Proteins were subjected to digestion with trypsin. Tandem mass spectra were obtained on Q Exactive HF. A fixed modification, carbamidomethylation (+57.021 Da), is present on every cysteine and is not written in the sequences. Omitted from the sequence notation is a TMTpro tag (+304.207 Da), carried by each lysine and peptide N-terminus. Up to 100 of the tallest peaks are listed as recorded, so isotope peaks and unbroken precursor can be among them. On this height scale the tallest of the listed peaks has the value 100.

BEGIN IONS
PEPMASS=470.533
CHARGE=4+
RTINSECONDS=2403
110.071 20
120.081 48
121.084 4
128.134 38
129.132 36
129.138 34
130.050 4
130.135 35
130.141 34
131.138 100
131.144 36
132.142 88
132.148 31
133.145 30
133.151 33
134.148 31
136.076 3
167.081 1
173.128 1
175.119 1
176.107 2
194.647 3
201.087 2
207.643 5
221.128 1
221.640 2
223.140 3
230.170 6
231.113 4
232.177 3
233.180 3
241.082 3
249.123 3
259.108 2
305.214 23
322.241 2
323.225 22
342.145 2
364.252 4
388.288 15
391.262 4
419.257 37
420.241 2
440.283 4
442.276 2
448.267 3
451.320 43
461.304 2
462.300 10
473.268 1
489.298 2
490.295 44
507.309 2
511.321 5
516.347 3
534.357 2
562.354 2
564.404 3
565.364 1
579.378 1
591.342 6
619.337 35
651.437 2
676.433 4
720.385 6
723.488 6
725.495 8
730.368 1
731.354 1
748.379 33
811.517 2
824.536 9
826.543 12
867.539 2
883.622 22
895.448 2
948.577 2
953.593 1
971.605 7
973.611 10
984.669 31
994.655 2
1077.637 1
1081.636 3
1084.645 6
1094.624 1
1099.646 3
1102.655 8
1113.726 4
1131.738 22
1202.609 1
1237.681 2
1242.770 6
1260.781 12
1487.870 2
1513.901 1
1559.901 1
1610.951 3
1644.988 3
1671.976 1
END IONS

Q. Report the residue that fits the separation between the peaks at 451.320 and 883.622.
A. Subtraction gives 432.302, which matches the residue mass of lysine (K) with a TMTpro tag (432.302).

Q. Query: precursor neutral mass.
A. 1878.103 Da, from (m/z − 1.00728) × 4.

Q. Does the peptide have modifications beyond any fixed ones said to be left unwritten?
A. None.

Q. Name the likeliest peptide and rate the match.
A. NAEEFTKK
ID confidence: 99%
Competing matches: none

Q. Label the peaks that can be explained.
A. 131.138 is reporter ion | 132.142 is reporter ion | 120.081 is immonium F | 490.295 is b2 | 451.320 is y1 | 128.134 is reporter ion | 419.257 is b1 | 129.132 is reporter ion | 131.144 is reporter ion | 130.135 is reporter ion | 619.337 is b3 | 129.138 is reporter ion | 130.141 is reporter ion | 133.151 is reporter ion | 748.379 is b4 | 132.148 is reporter ion | 134.148 is reporter ion | 984.669 is y3 | 133.145 is reporter ion | 305.214 is intact tag | 883.622 is y2 | 1131.738 is y4 | 1260.781 is y5 | 462.300 is a2 | 1242.770 is y5-H2O | 591.342 is a3 | 720.385 is a4 | 121.084 is immonium F 13C | 1113.726 is y4-H2O | 231.113 is FT-H2O internal | 391.262 is a1 | 516.347 is TK-H2O internal | 249.123 is FT internal | 201.087 is AE internal | 534.357 is TK internal | 895.448 is b5 | 473.268 is b2-NH3 | 730.368 is b4-H2O | 731.354 is b4-NH3 | 221.128 is FT-CO internal

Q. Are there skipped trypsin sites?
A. Missed sites: 1, after K7.

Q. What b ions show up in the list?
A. b1, b2, b3, b4 and b5.

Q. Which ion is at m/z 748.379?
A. It is b4 at m/z 748.379: the first 4 residues (NAEE), charge 1+.